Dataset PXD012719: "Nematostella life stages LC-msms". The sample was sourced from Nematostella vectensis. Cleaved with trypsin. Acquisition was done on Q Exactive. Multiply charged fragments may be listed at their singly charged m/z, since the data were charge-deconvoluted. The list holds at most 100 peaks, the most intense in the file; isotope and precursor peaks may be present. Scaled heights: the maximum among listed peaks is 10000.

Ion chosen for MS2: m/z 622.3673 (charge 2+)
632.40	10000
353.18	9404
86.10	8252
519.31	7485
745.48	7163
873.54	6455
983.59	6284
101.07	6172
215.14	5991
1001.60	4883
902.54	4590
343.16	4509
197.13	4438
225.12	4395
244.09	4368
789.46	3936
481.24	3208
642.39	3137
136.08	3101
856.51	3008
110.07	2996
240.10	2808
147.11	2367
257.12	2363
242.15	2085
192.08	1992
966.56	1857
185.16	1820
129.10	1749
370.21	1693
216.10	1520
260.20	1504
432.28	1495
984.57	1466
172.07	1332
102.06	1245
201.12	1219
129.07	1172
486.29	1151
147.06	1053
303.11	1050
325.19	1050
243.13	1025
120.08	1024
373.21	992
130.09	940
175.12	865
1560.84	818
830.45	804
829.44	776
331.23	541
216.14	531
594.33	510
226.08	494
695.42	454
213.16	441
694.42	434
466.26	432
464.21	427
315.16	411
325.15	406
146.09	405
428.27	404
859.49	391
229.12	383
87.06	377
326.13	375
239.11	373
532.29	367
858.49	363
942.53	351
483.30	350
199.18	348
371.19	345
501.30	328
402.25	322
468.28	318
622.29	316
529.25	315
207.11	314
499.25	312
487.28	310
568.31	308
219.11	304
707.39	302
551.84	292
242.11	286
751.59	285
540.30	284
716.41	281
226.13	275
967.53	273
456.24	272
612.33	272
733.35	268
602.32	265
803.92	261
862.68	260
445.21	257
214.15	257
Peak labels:
ion	m/z
y1 +K	147.11
y2 +L	260.20
y3 +A	331.23
y4 +T	432.28
y5 +S	519.31
y6 +L	632.40
y7 +I	745.48
y8 +Q	873.54
y9 +Q	1001.60
y9++	501.30
b2 +EL	243.13
b3 +Q	371.19
b4 +Q	499.25
b5 +I	612.33
y1-H2O	129.10
y1-NH3	130.09
y8-NH3	856.51
y8-H2O++	428.27
y9-H2O	983.59
y9-NH3	984.57
b2-H2O	225.12
b3-H2O	353.18
b4-H2O	481.24
b5-H2O	594.33
a1	102.06
a2	215.14
LS internal	201.12
LQ-CO internal	214.15
LQ internal	242.15
QQ internal	257.12
LQQ internal	370.21
LSTA internal	373.21
LQQI internal	483.30
imm(L/I)	86.10
imm(Q)	101.07
a2 isotope	216.14
b2-H2O isotope	226.13
Leading candidate: ELQQILSTALK (0.99)
Elemental formula: C55H98N14O18 | Mass error: +1.4 ppm | Species: Nematostella vectensis | Observed mass: 1242.720 Da | Stretches of unproven order: E1-L2